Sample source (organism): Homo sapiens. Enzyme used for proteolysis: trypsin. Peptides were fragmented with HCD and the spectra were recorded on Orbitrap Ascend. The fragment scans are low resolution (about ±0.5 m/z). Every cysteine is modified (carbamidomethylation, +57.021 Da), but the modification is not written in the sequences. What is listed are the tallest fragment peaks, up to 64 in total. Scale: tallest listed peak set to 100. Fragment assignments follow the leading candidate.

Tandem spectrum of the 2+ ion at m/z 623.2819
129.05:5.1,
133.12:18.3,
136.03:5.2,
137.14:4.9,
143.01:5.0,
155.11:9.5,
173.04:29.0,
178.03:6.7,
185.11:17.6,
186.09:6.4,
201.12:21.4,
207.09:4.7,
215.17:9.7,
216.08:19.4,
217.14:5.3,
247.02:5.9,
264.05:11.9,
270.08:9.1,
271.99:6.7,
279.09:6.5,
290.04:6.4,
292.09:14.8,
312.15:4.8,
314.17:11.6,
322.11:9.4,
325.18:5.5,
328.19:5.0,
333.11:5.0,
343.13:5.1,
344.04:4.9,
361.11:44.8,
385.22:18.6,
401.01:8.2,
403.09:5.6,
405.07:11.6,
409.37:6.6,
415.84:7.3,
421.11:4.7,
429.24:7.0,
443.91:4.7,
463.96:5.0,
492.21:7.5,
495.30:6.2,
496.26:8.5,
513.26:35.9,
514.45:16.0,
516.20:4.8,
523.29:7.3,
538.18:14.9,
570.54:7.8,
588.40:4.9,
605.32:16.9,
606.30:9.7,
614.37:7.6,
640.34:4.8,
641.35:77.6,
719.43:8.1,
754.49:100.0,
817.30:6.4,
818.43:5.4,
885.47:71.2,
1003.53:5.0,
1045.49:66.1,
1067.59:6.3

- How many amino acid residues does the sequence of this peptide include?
  A total of 10 residues.

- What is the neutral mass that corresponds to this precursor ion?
  1244.549 Da, from (m/z − 1.00728) × 2.

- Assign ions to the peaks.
  185.11 y1 | 314.17 y2 | 385.22 y3 | 513.26 y4 | 641.35 y5 | 754.49 y6 | 885.47 y7 | 1045.49 y8 | 523.29 y8^2 | 201.12 b2 | 361.11 b3 | 492.21 b4 | 605.32 b5 | 495.30 y4-H2O | 496.26 y4-NH3 | 343.13 b3-H2O | 173.04 a2 | 333.11 a3 | 614.37 prec-H2O^2 | 514.45 y4 13C

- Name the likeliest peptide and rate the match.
  AECMLQQAER[Label:13C(6)15N(4)]
Confidence: firm, 99%
Alternative assignments: nothing close

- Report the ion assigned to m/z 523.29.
  m/z 523.29 is due to y8^2, that is, the last 8 residues (CMLQQAER), charge 2+.